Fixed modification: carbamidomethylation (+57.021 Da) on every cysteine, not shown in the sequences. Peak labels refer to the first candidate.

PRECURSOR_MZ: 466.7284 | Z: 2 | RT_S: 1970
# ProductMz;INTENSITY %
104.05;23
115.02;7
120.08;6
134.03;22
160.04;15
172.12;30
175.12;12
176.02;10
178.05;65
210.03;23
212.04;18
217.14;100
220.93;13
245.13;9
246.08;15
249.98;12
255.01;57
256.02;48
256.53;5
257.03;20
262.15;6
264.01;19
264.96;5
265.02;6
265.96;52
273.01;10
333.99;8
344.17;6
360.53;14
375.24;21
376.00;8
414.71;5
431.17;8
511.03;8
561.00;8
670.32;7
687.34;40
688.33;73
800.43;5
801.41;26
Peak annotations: y1 +R 175.12, y6 688.33, y7 +L 801.41, b2 +ML 245.13, y6-H2O 670.32, a2 217.14, M immonium 104.05
ID: MLSPEAER
Estimated confidence: fairly high
Bond coverage: 3 of 7
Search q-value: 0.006
Protein's organism: Homo sapiens
Precursor neutral mass: 931.442 Da

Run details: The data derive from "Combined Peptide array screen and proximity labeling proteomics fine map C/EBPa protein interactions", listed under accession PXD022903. Sampled organism(s): Homo sapiens. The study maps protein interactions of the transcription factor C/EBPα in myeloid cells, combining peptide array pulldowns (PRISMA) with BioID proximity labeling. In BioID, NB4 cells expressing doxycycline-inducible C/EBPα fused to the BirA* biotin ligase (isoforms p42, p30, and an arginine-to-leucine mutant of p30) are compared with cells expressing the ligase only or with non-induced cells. Sample details: strain: NB4; material: cells; extract: neutravidin pulldown of biotinylated proteins; method: BioID, label-free DDA, Q Exactive HF-X. The sample was digested using trypsin. The data were collected using HCD fragmentation.